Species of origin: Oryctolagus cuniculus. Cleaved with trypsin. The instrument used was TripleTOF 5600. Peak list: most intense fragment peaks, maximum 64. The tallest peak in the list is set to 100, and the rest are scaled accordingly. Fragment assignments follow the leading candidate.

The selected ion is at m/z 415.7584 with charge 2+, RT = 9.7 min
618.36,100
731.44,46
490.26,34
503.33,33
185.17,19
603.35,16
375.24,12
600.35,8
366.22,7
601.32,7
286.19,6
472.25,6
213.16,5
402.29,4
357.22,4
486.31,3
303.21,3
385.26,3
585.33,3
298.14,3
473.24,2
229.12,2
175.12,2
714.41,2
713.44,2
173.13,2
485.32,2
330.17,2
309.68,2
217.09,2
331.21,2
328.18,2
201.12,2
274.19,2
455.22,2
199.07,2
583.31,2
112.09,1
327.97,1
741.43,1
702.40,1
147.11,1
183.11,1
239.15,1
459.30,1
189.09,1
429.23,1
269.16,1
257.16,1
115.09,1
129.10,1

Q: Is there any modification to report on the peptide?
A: No, there is none to report.

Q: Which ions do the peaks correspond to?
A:
| m/z | ion |
|---|---|
| 147.11 | y1+ +K |
| 303.21 | y2+ +R |
| 402.29 | y3+ +V |
| 503.33 | y4+ +T |
| 618.36 | y5+ +D |
| 309.68 | y5++ |
| 731.44 | y6+ +L |
| 366.22 | y6++ |
| 213.16 | b2+ +VL |
| 328.18 | b3+ +D |
| 429.23 | b4+ +T |
| 129.10 | y1-H2O+ |
| 286.19 | y2-NH3+ |
| 385.26 | y3-NH3+ |
| 485.32 | y4-H2O+ |
| 486.31 | y4-NH3+ |
| 600.35 | y5-H2O+ |
| 601.32 | y5-NH3+ |
| 713.44 | y6-H2O+ |
| 714.41 | y6-NH3+ |
| 357.22 | y6-H2O++ |
| 185.17 | a2+ |
| 173.13 | int. TV-CO |
| 183.11 | int. TV-H2O |
| 201.12 | int. TV |
| 229.12 | int. LD |
| 330.17 | int. LDT |
| 472.25 | int. DTVR |
| 112.09 | imm R-NH3 |

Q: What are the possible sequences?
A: VLDTVRK
Confidence: 99%